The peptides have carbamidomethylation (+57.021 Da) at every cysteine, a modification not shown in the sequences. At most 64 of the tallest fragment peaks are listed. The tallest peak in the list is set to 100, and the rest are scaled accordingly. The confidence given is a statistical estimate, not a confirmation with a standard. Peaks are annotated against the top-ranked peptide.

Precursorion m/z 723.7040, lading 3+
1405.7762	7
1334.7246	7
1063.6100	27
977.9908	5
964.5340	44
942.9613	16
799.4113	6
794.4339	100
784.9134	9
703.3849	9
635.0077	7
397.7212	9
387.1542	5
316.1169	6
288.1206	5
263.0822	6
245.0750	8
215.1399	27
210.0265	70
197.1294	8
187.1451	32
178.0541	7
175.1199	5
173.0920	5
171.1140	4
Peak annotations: y1 175.1199, y7 794.4339, y7 2+ 397.7212, y9 964.5340, y10 1063.6100, y13 1334.7246, y14 1405.7762, y14 2+ 703.3849, y15 2+ 784.9134, y19 2+ 977.9908, b2 215.1399, b2-H2O 197.1294, a2 187.1451, int GI 171.1140, int TA 173.0920, int TAD 288.1206, int ADE 316.1169, int ADEA 387.1542
Candidates:
* ITADEAYAGDVVGIPNHGTLR, probability 90%
Elemental formula: C94H149N27O32; Calculated mass: 2168.0862 Da; Backbone bonds with an ion: 8 of 20; Neutral mass: 2168.090 Da

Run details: Digested with trypsin. Which instrument? Q Exactive.